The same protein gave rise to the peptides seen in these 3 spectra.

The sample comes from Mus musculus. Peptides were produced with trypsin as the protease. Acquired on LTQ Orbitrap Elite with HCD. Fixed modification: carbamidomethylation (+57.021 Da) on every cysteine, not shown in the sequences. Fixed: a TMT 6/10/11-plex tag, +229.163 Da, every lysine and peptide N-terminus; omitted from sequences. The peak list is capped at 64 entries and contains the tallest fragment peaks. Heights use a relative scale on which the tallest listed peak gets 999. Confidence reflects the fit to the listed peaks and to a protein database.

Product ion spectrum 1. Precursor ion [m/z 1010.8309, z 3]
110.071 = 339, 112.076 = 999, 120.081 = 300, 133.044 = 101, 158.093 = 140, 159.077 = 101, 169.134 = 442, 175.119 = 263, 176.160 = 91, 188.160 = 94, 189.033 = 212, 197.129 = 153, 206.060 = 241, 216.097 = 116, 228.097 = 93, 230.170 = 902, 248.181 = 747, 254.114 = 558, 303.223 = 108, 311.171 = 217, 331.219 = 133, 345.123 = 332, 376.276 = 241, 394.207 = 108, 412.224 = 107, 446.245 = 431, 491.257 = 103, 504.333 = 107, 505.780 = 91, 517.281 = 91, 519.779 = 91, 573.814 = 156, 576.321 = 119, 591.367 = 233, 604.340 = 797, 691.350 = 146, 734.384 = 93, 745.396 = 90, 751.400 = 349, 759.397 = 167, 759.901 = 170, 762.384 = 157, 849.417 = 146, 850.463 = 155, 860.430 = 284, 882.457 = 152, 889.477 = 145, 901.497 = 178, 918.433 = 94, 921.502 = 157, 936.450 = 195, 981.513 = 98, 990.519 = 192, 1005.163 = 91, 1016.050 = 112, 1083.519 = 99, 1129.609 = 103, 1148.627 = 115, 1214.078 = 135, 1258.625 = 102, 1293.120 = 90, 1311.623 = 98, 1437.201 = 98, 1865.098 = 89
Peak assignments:
ion	m/z
immonium F	120.081
y1-NH3	158.093
y1	175.119
intact tag	230.170
a1	303.223
b1	331.219
b2	446.245
y5	491.257
b3	517.281
y11 2+	573.814
y6	604.340
b5	691.350
a6	734.384
y14 2+	759.397
y14 2+ isotope	759.901
b6	762.384
b7	849.417
y16 2+	860.430
y9	889.477
b8-H2O	918.433
b8	936.450
y10	990.519
p-NH3 3+	1005.163
b9	1083.519
y11-NH3	1129.609
b21 2+	1214.078
y12-NH3	1258.625
y25 2+	1293.120
b11	1311.623
Rank 1: TDASSASSFLDSDELERTGIDLGTTGR (confidence 0.99)

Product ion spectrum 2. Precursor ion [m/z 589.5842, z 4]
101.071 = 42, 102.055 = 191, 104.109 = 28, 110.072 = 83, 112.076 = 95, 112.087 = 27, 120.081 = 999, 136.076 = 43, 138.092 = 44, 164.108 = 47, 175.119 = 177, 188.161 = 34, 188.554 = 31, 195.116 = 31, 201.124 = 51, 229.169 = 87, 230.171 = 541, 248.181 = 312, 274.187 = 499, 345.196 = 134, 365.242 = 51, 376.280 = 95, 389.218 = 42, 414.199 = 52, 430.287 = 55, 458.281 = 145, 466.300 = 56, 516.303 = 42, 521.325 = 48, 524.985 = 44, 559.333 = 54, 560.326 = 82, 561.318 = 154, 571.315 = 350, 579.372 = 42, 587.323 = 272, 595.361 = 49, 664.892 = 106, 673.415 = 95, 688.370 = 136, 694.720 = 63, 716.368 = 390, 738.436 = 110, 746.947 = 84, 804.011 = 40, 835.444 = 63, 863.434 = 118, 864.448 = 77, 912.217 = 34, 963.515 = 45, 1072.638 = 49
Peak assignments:
ion	m/z
immonium E	102.055
immonium R-NH3	112.087
immonium F	120.081
y1	175.119
int. TV	201.124
intact tag	230.171
y2	274.187
b1	345.196
y3	389.218
a2	430.287
b2	458.281
y7-NH3 2+	521.325
a3	559.333
y8 2+	579.372
b3	587.323
y10-NH3 2+	664.892
y10 2+	673.415
a4	688.370
b14 3+	694.720
b4	716.368
y11-NH3 2+	738.436
y11 2+	746.947
a5	835.444
b5	863.434
Rank 1: DLEEFFSTVGKVRDVR (confidence 0.99)

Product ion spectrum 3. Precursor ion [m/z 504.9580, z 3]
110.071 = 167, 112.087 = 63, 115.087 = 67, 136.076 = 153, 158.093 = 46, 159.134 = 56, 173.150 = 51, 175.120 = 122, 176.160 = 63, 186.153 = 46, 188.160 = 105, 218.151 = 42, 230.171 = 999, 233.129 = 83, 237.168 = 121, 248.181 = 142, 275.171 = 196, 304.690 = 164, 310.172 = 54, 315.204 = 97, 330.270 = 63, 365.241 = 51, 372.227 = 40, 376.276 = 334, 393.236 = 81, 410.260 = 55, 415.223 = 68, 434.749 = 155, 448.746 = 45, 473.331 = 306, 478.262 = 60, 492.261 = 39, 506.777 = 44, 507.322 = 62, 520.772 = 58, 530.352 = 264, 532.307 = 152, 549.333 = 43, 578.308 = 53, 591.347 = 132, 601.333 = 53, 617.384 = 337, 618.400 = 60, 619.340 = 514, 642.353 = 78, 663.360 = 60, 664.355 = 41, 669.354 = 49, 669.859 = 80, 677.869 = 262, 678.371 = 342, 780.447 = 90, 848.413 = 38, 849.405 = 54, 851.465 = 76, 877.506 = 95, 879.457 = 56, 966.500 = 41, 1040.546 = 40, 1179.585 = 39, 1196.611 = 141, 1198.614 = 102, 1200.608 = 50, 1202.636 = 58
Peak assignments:
ion	m/z
immonium R-NH3	112.087
immonium Y	136.076
intact tag	230.171
y2 2+	237.168
b2 2+	275.171
b3-NH3 2+	310.172
a1	365.241
y1	376.276
b1	393.236
b5 2+	448.746
y2	473.331
b6 2+	492.261
b7 2+	520.772
y3	530.352
b2-NH3	532.307
b2	549.333
y4	617.384
b3-NH3	619.340
y5	780.447
y6	877.506
b5-NH3	879.457
b6-NH3	966.500
b7	1040.546
Rank 1: YRSPYSGPK (confidence 0.99)

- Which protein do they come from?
  RNA-binding protein 39 (Rbm39, Q8VH51).

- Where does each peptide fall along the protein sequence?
  YRSPYSGPK (95-103), DLEEFFSTVGKVRDVR (168-183), TDASSASSFLDSDELERTGIDLGTTGR (330-356).

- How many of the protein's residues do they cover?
  That is 52 of 530 residues, so 10%.